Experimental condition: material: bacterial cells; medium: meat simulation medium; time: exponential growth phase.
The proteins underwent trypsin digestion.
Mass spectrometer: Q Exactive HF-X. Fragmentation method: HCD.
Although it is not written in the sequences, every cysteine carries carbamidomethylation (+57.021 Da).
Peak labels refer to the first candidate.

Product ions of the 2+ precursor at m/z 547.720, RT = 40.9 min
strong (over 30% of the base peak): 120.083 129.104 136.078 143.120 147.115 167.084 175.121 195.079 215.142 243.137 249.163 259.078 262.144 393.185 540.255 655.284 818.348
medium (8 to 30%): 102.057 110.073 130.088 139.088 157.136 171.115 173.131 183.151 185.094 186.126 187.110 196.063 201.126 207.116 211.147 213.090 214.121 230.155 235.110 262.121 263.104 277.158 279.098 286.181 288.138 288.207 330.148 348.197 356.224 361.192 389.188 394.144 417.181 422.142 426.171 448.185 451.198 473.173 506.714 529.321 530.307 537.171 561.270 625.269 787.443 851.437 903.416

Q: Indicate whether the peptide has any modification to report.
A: Yes, it has oxidation on M2.

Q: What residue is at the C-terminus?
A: Lysine, i.e. K.

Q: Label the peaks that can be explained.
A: 147.115 y1 +K, 262.144 y2 +D, 393.185 y3 +M, 540.255 y4 +F, 655.284 y5 +D, 818.348 y6 +Y, 129.104 y1-H2O, 130.088 y1-NH3, 262.121 y4-NH3++, 213.090 b2-CH4SO, 259.078 b2-H2O, 422.142 b3-H2O, 537.171 b4-H2O, 102.057 a1, 426.171 int. YDF, 120.083 F immonium, 136.078 Y immonium

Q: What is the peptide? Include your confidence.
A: EM[Oxidation]YDFMDK
Match confidence: very high

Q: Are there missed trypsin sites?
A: None present.

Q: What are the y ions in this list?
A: y1, y2, y3, y4, y5 and y6.